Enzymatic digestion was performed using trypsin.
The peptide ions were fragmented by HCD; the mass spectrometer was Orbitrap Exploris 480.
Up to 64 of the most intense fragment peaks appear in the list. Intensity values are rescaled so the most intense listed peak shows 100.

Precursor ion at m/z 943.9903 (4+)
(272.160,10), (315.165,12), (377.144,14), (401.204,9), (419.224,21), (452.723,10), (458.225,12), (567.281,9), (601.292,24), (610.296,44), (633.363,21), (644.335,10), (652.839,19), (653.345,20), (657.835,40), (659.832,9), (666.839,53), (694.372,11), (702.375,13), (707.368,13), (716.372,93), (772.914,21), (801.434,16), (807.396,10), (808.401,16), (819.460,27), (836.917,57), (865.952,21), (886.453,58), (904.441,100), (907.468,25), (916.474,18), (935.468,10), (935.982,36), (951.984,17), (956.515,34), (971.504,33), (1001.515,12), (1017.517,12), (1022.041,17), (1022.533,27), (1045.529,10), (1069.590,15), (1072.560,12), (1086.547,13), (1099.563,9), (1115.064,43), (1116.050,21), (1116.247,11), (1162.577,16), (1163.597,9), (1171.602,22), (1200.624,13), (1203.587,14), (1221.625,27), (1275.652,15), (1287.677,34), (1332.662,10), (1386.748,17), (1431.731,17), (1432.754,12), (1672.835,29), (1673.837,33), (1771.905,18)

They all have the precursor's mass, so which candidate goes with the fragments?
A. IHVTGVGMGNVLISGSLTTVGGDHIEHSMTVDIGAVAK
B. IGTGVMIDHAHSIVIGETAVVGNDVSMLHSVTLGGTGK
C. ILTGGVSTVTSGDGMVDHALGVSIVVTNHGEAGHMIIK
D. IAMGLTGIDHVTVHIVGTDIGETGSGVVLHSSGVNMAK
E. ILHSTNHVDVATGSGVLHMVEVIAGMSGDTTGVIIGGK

B, sequence IGTGVMIDHAHSIVIGETAVVGNDVSMLHSVTLGGTGK.

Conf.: 99%
Peak annotations: [(716.372, "b14^2"), (886.453, "y18^2"), (836.917, "y17^2"), (666.839, "b13^2"), (610.296, "b12^2"), (1115.064, "y23^2"), (657.835, "b13-H2O^2"), (935.982, "y19^2"), (1287.677, "y13"), (956.515, "y10"), (971.504, "y20^2"), (1673.837, "y17 iso1"), (1672.835, "y17"), (819.460, "y9"), (907.468, "b18-H2O^2"), (601.292, "b12-H2O^2"), (1171.602, "y24^2"), (772.914, "b15^2"), (865.952, "b17^2"), (419.224, "y5"), (633.363, "y7"), (916.474, "b18^2"), (1771.905, "y18"), (1431.731, "b14"), (1386.748, "y14"), (1022.041, "y21^2"), (951.984, "b19^2"), (1162.577, "y24-H2O^2"), (801.434, "b16^2"), (808.401, "y16^2"), (1069.590, "y11"), (1086.547, "y22^2"), (707.368, "b14-H2O^2"), (1200.624, "y12"), (1001.515, "b20^2"), (315.165, "int(GTGV)"), (272.160, "b3"), (644.335, "y13^2"), (1332.662, "b13"), (401.204, "int(IGET)")]